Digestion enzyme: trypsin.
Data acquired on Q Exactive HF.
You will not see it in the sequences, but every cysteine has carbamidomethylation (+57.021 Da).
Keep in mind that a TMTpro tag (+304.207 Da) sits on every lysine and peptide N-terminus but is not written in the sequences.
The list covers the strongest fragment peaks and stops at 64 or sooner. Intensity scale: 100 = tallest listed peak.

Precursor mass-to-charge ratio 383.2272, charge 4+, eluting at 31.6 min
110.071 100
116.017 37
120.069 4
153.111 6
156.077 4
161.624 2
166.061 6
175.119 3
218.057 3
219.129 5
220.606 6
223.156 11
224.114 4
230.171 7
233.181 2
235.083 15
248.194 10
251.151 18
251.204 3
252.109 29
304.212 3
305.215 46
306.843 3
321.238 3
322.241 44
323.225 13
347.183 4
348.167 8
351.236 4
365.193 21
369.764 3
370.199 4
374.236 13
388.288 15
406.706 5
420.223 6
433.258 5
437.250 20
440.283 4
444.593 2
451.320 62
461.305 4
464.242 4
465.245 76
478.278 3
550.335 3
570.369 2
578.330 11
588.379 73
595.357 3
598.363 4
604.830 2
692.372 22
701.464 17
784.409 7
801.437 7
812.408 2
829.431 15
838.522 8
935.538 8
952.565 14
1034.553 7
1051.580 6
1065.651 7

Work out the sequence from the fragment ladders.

Precursor at m/z 383.2272 and 4+, hence neutral mass 1528.880 Da.

In the y series, reading runs from the C-terminus and begins at water plus a proton (19.018):
y1 451.320: +432.302 = K(+304.21)
y2 588.379: +137.059 = H
y3 701.464: +113.085 = L/I
y4 838.522: +137.058 = H
y5 952.565: +114.043 = N
y6 1065.651: +113.086 = L/I
The whole peptide (MH+) lies 464.24 above the last y ion, matching C(+57.02) with the terminal +304.21

Here is the b series, read from the N-terminus and starting from a proton (1.007):
b1 465.245: +464.238 = C(+57.02) with the terminal +304.21
b2 578.330: +113.085 = L/I
b3 692.372: +114.042 = N
b4 829.431: +137.059 = H
Delta mass, final b ion to full peptide (MH+ minus water): 682.45 = an unresolved gap

Peptide: CINHLHK | calculated mass: 1528.879 Da. Caveat: nothing in these steps tells L from I.

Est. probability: 0.99
Fragment assignments:
451.320: y1 +K
588.379: y2 +H
701.464: y3 +L
351.236: y3^2
838.522: y4 +H
952.565: y5 +N
1065.651: y6 +I
465.245: b1 +C
578.330: b2 +I
692.372: b3 +N
829.431: b4 +H
570.369: y2-H2O
935.538: y5-NH3
812.408: b4-NH3
406.706: b4-NH3^2
437.250: a1
550.335: a2
801.437: a4
223.156: internal-HL-CO
224.114: internal-NH-CO
251.151: internal-HL
252.109: internal-NH
365.193: internal-INH
478.278: internal-INHL
110.071: immonium H
305.215: cleaved tag